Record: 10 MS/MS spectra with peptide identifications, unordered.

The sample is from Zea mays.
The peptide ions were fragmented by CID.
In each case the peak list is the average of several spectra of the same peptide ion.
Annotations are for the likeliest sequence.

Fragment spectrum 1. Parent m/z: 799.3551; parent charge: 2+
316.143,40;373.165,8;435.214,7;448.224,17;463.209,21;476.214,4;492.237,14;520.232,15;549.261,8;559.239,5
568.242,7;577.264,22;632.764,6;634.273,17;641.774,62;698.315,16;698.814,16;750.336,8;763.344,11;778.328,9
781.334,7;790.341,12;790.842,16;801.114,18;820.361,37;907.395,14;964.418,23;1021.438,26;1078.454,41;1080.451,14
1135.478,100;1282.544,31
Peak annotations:
316.143 → b3
435.214 → a4
448.224 → y3
463.209 → b4
492.237 → a5
520.232 → b5
559.239 → b6-H2O
568.242 → y11²⁺
632.764 → y12-H2O²⁺
634.273 → b7
641.774 → y12²⁺
698.315 → y13²⁺
698.814 → y13²⁺ 13C
750.336 → a9
763.344 → y5
778.328 → b9
790.341 → parent-H2O²⁺
790.842 → parent-H2O²⁺ 13C
820.361 → y6
907.395 → y7
964.418 → y8
1078.454 → y10
1135.478 → y11
1282.544 → y12
Best match: SDIFGGGGSGWESWR (99%)
Chemical formula: C71H96N20O23
Intensity explained: 84%

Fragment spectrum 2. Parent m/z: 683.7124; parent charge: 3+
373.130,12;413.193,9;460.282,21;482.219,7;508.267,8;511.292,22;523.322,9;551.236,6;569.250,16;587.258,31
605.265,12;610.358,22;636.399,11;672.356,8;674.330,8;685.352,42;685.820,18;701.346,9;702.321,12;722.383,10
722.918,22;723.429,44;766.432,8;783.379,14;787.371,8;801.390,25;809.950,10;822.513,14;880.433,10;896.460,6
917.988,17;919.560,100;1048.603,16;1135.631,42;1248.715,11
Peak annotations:
413.193 → b4-H2O
460.282 → y8²⁺
511.292 → y4
523.322 → int. PVLVN
587.258 → b6-H2O
605.265 → b6
610.358 → y5
636.399 → int. PVLVNI
674.330 → a7
702.321 → b7
722.918 → y13²⁺
766.432 → y14²⁺
783.379 → b8-H2O
801.390 → b8
809.950 → y15²⁺
822.513 → y7
896.460 → b9-H2O
917.988 → y17²⁺
919.560 → y8
1048.603 → y9
1135.631 → y10
1248.715 → y11
Best match: TLSESSPVISEPVLVNIHK (99%)
Chemical formula: C91H153N23O30
Intensity explained: 69%

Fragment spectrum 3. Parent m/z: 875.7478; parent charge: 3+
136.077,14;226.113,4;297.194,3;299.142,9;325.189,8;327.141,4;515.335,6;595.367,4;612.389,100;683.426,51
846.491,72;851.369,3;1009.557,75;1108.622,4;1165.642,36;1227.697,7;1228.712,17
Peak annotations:
136.077 → immonium Y
299.142 → int. YY-CO
325.189 → int. PGAV
327.141 → int. YY
515.335 → y5
595.367 → y6-NH3
612.389 → y6
683.426 → y7
846.491 → y8
851.369 → b8
1009.557 → y9
1108.622 → y10
1165.642 → y11
Best match: QGDTSYAQM(ox)FTDVGVYYAPGAVLR (90%)
Chemical formula: C117H173N29O38S
Intensity explained: 93%

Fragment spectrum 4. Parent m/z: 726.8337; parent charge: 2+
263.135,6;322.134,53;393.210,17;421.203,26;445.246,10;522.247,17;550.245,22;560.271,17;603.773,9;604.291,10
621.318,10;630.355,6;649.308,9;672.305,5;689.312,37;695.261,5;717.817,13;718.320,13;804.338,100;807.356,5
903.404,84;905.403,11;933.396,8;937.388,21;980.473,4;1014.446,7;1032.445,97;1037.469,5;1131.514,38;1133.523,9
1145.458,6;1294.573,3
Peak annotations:
263.135 → int. YV
322.134 → b3
393.210 → a4
421.203 → b4
445.246 → y4
522.247 → a5
550.245 → b5
560.271 → y5
621.318 → a6
649.308 → b6
689.312 → y6
717.817 → parent-H2O²⁺
718.320 → parent-H2O²⁺ 13C
804.338 → y7
903.404 → y8
1032.445 → y9
1131.514 → y10
1294.573 → y11
Best match: TGYVEVDEDNGVR (99%)
Chemical formula: C60H93N17O25
Intensity explained: 84%

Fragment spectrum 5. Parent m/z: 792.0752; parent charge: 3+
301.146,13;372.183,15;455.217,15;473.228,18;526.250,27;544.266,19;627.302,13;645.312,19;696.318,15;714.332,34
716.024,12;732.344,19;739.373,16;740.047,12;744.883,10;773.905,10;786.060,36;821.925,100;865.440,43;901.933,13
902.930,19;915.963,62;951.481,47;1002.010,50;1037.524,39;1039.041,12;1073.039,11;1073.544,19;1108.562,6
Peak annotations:
301.146 → b4
372.183 → b5
455.217 → b6-H2O
473.228 → b6
526.250 → b7-H2O
544.266 → b7
627.302 → b8-H2O
645.312 → b8
714.332 → b9-H2O
732.344 → b9
739.373 → y24³⁺
744.883 → y15²⁺
786.060 → parent-H2O³⁺
821.925 → y17²⁺
865.440 → y18²⁺
915.963 → y19²⁺
951.481 → y20²⁺
1002.010 → y21²⁺
1037.524 → y22²⁺
1073.039 → y23²⁺
1073.544 → y23²⁺ 13C
1108.562 → y24²⁺
Best match: SAAAATATSPGPGASSPPAGPRPEIR (90%)
Chemical formula: C100H164N32O35
Intensity explained: 87%

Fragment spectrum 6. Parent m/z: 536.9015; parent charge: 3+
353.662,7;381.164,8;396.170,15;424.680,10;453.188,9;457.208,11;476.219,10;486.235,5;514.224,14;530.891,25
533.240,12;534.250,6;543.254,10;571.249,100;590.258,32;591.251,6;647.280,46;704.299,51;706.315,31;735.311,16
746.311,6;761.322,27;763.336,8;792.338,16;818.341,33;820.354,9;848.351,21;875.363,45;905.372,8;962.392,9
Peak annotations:
381.164 → y8²⁺
396.170 → b9²⁺
424.680 → b10²⁺
453.188 → b11²⁺
457.208 → b5
476.219 → y3
486.235 → a6
514.224 → b6
530.891 → parent-H2O³⁺
533.240 → y4
534.250 → y4 13C
543.254 → a7
571.249 → b7
590.258 → y5
647.280 → y6
704.299 → y7
761.322 → y8
818.341 → y9
820.354 → a10
848.351 → b10
875.363 → y10
905.372 → b11
962.392 → b12
Best match: REGGGGGYGGGGGGGWRD (99%)
Chemical formula: C65H93N25O24
Intensity explained: 85%

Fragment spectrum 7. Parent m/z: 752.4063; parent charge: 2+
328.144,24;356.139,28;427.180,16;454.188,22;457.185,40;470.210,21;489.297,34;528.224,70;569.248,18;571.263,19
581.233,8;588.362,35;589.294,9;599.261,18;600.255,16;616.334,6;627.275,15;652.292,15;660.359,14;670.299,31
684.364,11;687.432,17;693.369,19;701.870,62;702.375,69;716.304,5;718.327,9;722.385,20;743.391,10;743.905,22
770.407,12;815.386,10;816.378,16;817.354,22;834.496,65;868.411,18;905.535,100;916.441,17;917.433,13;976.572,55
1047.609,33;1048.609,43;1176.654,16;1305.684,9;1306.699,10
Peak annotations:
328.144 → b3
356.139 → int. PEE
427.180 → int. PEEA
457.185 → b4
489.297 → y4
528.224 → b5
569.248 → int. PEEAAA
571.263 → a6
588.362 → y5
599.261 → b6
652.292 → b7-H2O
670.299 → b7
687.432 → y6
693.369 → y13-NH3²⁺
701.870 → y13²⁺
702.375 → y13²⁺ 13C
743.391 → parent-H2O²⁺
817.354 → b8
834.496 → y7
905.535 → y8
916.441 → b9
917.433 → b9 13C
976.572 → y9
1047.609 → y10
1048.609 → y10 13C
1176.654 → y11
1305.684 → y12
1306.699 → y12 13C
Best match: TPEEAAAFVVQTLK (99%)
Chemical formula: C68H110N16O22
Intensity explained: 79%

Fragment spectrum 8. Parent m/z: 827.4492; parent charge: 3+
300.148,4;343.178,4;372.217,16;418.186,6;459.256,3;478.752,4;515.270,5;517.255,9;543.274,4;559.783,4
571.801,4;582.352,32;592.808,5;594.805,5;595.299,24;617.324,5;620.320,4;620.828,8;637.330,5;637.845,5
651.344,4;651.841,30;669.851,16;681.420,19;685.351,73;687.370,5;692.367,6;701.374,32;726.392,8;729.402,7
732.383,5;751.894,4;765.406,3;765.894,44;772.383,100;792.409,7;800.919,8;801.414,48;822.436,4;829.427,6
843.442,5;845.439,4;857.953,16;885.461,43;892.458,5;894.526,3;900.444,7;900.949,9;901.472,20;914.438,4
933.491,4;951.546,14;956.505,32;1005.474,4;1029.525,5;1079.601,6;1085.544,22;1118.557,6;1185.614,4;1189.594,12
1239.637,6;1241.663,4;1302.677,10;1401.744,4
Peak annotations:
372.217 → y4
418.186 → b4
517.255 → b5
582.352 → y6
620.320 → y12²⁺
669.851 → y13²⁺
681.420 → y7
726.392 → y14²⁺
729.402 → b7
843.442 → b8
894.526 → y9
951.546 → y10
1029.525 → b9
1079.601 → y11
1239.637 → y12
1241.663 → b11
Best match: TSTQVVLNWLVC(cam)QGNVVPIPGAK (99%)
Chemical formula: C111H182N30O32S
Intensity explained: 19%

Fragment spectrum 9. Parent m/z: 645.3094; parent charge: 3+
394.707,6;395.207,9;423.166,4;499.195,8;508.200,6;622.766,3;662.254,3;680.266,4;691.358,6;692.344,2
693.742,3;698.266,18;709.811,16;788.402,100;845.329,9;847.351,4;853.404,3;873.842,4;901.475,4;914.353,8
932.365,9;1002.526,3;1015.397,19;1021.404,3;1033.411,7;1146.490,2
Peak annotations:
394.707 → y8²⁺
423.166 → b8²⁺
508.200 → b10-H2O²⁺
680.266 → b7-H2O
691.358 → y7
698.266 → b7
788.402 → y8
845.329 → b8
901.475 → y9
914.353 → b9-H2O
932.365 → b9
1002.526 → y10
1015.397 → b10-H2O
1033.411 → b10
1146.490 → b11
Best match: SHEEGTGFSTLPELGTGSK (90%)
Chemical formula: C82H128N22O32
Intensity explained: 78%

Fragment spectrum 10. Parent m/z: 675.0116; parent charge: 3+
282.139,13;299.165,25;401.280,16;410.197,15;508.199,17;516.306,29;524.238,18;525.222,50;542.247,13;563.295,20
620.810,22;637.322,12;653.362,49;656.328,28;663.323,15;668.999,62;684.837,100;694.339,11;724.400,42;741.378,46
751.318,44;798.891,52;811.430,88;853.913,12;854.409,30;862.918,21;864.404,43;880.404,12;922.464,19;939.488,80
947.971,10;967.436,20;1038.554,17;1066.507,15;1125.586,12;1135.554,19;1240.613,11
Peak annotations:
282.139 → b3-NH3
299.165 → b3
401.280 → y3
410.197 → b4-NH3
516.306 → y4
524.238 → b5-H2O
525.222 → b5-NH3
542.247 → b5
563.295 → y10²⁺
620.810 → y11²⁺
637.322 → b6-H2O
653.362 → y5
656.328 → y12²⁺
668.999 → parent-H2O³⁺
684.837 → y13²⁺
694.339 → b7-H2O
724.400 → y6
741.378 → y14²⁺
798.891 → y15²⁺
811.430 → y7
853.913 → y16-H2O²⁺
854.409 → y16-NH3²⁺
862.918 → y16²⁺
880.404 → b9-H2O
922.464 → y8-NH3
939.488 → y8
947.971 → y18²⁺
967.436 → b10-H2O
1038.554 → y9
1066.507 → b11-H2O
1125.586 → y10
1240.613 → y11
Best match: QGLQDLGADSVQSAHDLLR (99%)
Chemical formula: C84H139N27O31
Intensity explained: 88%